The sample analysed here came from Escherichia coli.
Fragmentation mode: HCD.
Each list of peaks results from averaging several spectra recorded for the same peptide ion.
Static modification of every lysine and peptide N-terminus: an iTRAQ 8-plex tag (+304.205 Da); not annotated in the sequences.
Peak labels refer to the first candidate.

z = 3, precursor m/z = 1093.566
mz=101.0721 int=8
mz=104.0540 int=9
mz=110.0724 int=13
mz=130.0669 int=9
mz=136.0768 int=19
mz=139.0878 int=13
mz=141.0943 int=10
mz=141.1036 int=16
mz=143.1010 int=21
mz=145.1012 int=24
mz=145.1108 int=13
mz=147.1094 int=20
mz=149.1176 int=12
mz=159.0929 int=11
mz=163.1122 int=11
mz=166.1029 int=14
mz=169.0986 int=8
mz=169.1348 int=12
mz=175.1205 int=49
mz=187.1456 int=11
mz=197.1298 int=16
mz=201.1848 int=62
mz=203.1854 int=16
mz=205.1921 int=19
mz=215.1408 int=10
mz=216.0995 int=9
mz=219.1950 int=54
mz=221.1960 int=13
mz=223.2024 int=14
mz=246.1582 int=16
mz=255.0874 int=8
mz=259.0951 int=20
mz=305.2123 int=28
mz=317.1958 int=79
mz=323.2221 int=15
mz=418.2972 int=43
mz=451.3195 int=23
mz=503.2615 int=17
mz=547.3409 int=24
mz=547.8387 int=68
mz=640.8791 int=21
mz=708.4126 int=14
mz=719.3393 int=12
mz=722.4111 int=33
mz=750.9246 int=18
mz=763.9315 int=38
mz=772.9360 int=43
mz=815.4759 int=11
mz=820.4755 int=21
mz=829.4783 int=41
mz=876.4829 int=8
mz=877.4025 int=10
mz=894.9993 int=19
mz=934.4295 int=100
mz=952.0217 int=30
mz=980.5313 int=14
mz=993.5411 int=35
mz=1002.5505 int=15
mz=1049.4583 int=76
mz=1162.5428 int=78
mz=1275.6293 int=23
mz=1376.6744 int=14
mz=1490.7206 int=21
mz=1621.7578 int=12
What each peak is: y1 175.1205; y2 246.1582; y3 317.1958; y5 503.2615; y7 719.3393; y9 877.4025; y10 934.4295; y11 1049.4583; y12 1162.5428; y13 1275.6293; y14 1376.6744; y15 1490.7206; y16 1621.7578; b1 418.2972; b2 547.3409; b4++ 547.8387; b5++ 640.8791; b6++ 722.4111; b7++ 772.9360; b8++ 829.4783; b9++ 894.9993; b10++ 952.0217; b11++ 1002.5505; b7-H2O++ 763.9315; b8-H2O++ 820.4755; b11-H2O++ 993.5411; int(TL-CO) 187.1456; int(TL-H2O) 197.1298; int(TL) 215.1408; int(NT) 216.0995; imm M 104.0540; imm Y 136.0768; imm W 159.0929; whole tag 305.2123
Best match: IEKDWYTLMNTIIN(+0.98)GSASEADAAR (near certain, 99%)
Molecular formula: C129[13C]14H228N36[15N]2O47S; From protein: Stringent starvation protein A (sspA, P0ACA3); Residues: 106-129; Residues whose order the peaks leave open: K3-D4, S16-A17, S18-E19, A20-D21